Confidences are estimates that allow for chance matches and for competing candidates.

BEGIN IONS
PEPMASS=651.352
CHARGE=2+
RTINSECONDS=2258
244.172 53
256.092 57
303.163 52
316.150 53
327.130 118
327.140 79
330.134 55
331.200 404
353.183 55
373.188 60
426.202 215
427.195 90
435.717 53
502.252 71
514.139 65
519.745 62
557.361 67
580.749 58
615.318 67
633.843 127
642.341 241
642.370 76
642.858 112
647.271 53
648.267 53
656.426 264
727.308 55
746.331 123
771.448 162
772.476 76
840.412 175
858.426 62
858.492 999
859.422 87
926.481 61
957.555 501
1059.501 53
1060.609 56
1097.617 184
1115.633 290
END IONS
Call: N(+0.98)AGTVSDVLLSPK
Chance of being right: 0.95
Also possible: none
Mods: deamidation on N1
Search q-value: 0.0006
Protein match: TonB-dependent receptor (CCNA_01203, A0A0H3C6R8)
Residues whose order the peaks leave open: N1-A2, G3-T4, S11-K13
Fragment matches: 331.20 y3, 557.36 y5, 656.43 y6, 771.45 y7, 858.49 y8, 957.56 y9, 1115.63 y11, 858.43 b9, 1097.62 y11-H2O, 327.13 b4-H2O, 426.20 b5-H2O, 840.41 b9-H2O, 642.34 precursor-H2O++

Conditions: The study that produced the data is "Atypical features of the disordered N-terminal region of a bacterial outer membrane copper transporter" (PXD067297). Organism of origin: Caulobacter vibrioides NA1000. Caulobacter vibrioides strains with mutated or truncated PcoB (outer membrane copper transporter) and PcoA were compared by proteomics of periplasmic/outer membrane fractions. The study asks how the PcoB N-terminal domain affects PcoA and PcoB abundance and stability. Experimental condition: strain: NA1000; medium: PYE. The digesting enzyme was trypsin. Data acquired on timsTOF Pro.